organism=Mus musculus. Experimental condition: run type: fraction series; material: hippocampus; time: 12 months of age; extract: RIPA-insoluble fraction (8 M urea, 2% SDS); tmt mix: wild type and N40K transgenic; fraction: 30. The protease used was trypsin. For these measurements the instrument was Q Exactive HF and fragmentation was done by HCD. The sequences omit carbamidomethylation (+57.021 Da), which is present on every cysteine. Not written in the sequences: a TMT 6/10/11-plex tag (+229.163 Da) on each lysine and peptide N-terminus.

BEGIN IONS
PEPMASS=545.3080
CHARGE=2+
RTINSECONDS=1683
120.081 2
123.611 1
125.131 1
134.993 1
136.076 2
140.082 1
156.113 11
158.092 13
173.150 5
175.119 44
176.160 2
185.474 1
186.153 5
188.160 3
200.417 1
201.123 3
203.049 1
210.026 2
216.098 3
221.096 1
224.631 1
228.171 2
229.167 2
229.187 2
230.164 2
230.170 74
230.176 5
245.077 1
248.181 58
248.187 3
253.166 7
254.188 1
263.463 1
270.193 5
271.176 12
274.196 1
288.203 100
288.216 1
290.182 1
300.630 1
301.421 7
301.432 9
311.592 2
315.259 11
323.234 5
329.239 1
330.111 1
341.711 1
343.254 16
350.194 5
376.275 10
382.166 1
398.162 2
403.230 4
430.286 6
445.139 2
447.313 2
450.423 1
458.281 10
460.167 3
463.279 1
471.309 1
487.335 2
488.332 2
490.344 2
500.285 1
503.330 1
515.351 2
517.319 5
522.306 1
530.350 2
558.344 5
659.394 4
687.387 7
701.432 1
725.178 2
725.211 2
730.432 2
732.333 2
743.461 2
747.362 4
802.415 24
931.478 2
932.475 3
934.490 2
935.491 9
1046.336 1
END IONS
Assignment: ISQEDLR
How sure: 75%
Lower-ranked matches: LSQEDIR (10%); LSQEDLR (10%)
Observed mass: 1088.601 Da
Fragment assignments under the best match:
y(1)-NH3	158.092
y(1)	175.119
internal SQ	216.098
tag ion	230.170
internal ED	245.077
y(2)-H2O	270.193
y(2)-NH3	271.176
y(2)	288.203
a(1)	315.259
b(1)	343.254
y(3)	403.230
b(2)	430.286
internal SQED	460.167
a(3)	530.350
b(3)	558.344
a(4)	659.394
b(4)	687.387
y(6)	747.362
b(5)	802.415